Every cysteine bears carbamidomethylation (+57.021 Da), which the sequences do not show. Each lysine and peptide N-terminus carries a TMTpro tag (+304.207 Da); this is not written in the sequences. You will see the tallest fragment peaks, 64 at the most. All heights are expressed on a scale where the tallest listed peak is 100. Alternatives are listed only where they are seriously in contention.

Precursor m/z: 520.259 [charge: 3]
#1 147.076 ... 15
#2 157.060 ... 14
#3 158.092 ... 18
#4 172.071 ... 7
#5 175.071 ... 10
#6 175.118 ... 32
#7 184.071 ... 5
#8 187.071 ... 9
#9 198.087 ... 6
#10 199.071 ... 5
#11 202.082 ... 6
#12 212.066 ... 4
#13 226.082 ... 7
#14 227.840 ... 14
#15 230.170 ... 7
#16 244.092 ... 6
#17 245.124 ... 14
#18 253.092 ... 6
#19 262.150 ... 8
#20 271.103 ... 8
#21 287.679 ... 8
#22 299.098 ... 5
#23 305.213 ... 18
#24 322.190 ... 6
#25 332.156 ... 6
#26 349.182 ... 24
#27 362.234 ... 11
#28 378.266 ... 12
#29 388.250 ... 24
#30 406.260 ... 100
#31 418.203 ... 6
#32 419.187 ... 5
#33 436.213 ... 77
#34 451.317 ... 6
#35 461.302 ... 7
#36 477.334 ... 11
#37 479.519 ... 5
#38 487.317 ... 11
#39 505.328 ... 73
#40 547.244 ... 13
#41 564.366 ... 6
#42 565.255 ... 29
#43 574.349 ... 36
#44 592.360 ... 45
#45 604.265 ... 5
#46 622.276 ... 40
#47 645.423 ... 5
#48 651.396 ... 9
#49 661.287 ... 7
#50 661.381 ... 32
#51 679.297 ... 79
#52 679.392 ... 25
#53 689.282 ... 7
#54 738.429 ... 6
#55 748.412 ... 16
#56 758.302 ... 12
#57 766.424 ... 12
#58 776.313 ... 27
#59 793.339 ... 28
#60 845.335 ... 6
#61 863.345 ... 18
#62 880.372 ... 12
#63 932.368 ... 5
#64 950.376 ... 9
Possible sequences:
- TVSSSNGGESSSR [99%]
Elemental formula: C54[13C]7H104N18[15N]2O27 | Calculated monoisotopic mass: 1557.7555 Da | Explained intensity: 86% | Backbone bonds with an ion: 12 of 12 | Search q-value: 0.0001 | Protein: PEST proteolytic signal-containing nuclear protein (PCNP, Q8WW12) | Position in protein: 35-47 | Order not fixed by the main ion series: none
Explained peaks: 147.08: internal-SS-CO, 157.06: internal-SS-H2O, 158.09: y1-NH3, 172.07: internal-NG, 175.07: internal-SS, 175.12: y1, 184.07: internal-SN-H2O, 187.07: internal-GE, 202.08: internal-SN, 226.08: internal-GGE-H2O, 244.09: internal-GGE, 245.12: y2-NH3, 262.15: y2, 305.21: whole tag, 332.16: y3-NH3, 349.18: y3, 378.27: a1, 406.26: b1, 418.20: y4-H2O, 419.19: y4-NH3, 436.21: y4, 477.33: a2, 487.32: b2-H2O, 505.33: b2, 547.24: y5-H2O, 564.37: a3, 565.26: y5, 574.35: b3-H2O, 592.36: b3, 604.27: y6-H2O, 622.28: y6, 651.40: a4, 661.29: y7-H2O, 661.38: b4-H2O, 679.30: y7, 679.39: b4, 738.43: a5, 748.41: b5-H2O, 766.42: b5, 776.31: y8-NH3, 793.34: y8, 863.35: y9-NH3, 880.37: y9, 950.38: y10-NH3

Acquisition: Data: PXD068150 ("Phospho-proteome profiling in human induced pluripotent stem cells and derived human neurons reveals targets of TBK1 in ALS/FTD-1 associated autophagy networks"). The sample material stems from Homo sapiens. Conditions of this sample: method: TMTpro 18-plex, Orbitrap HCD MS2. Protease: trypsin. Fragmentation technique: HCD.